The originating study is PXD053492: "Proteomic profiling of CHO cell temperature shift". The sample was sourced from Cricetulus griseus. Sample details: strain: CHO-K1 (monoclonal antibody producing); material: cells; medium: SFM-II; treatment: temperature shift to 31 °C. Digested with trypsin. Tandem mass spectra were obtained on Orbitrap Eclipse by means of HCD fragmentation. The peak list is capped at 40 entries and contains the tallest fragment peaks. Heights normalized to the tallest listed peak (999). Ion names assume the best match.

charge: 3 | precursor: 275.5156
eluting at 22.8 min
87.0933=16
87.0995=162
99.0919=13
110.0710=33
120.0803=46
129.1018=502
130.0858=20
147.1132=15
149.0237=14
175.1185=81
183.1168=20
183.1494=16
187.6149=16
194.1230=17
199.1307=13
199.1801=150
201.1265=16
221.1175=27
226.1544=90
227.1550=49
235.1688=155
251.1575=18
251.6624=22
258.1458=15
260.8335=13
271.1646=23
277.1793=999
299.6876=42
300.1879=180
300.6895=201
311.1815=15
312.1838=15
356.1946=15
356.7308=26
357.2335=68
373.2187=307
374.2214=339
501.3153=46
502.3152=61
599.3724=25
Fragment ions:
m/z 175.1185: y(1)
m/z 199.1801: a(2)
m/z 251.1575: y(4)^2
m/z 299.6876: y(5)^2
m/z 356.1946: y(3)-17
m/z 373.2187: y(3)
m/z 501.3153: y(4)
Sequence: ILPKPTR [95%]
Modified residues: none; Molecular formula: C38H69N11O9; Error: -3.6 ppm; Precursor neutral mass: 823.525 Da; Residues whose order the peaks leave open: P5-T6